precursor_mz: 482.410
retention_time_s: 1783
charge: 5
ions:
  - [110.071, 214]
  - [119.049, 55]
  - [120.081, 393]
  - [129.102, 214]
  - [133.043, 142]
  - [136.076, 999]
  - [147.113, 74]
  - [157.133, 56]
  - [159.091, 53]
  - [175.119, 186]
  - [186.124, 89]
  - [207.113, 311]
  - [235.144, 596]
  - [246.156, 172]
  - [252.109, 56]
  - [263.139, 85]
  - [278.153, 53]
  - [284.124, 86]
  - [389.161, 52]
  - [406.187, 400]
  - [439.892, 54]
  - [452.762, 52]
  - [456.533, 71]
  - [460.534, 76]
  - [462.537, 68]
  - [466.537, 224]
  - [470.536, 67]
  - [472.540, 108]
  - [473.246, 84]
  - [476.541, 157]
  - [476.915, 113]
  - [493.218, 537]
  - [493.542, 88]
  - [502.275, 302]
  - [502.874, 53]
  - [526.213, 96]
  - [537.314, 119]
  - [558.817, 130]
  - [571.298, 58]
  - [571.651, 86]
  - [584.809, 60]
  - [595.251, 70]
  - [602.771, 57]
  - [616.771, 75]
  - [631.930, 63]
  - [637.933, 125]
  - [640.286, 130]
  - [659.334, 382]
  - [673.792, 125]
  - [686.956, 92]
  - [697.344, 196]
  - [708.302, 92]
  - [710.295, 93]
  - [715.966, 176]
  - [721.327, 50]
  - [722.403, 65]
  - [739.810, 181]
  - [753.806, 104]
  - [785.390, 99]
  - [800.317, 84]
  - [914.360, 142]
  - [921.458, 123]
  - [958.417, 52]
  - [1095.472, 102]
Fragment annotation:
  175.12 y1 +R
  246.16 y2 +A
  406.19 y3 +C[Carbamidomethyl]
  493.22 y4 +S
  640.29 y5 +F
  800.32 y6 +C[Carbamidomethyl]
  914.36 y7 +N
  526.21 y8++ +H
  637.93 y14+++
  686.96 y15+++ +F
  715.97 y16+++ +S
  263.14 b2 +YV
  389.16 y3-NH3
  235.14 a2
  252.11 int(HN)
  110.07 imm. H
  120.08 imm. F
  133.04 imm. C(cam)
  136.08 imm. Y
  159.09 imm. W
Interpretation: YVSFEDRHWHHNC[Carbamidomethyl]FSC[Carbamidomethyl]AR [0.99]
Modifications: carbamidomethylation on C13 and carbamidomethylation on C16
Molecular formula: C105H142N34O29S2
Calculated monoisotopic mass: 2407.0123 Da
Share of listed intensity explained: 49%
Bond coverage: 11 of 17
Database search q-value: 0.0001
Taxon: Homo sapiens
Measured neutral mass: 2407.014 Da
Residues whose order the peaks leave open: Y1-V2, E5-H10

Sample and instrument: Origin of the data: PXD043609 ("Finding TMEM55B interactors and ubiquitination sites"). The origin of the sample is Homo sapiens. Conditions of this sample: strain: U2OS; material: cells; genotype: overexpression of TMEM55B-GFP; extract: GFP immunoprecipitation, gel bands. Digestion of the proteins employed trypsin. Instrument: Orbitrap Fusion Lumos; fragmentation: HCD.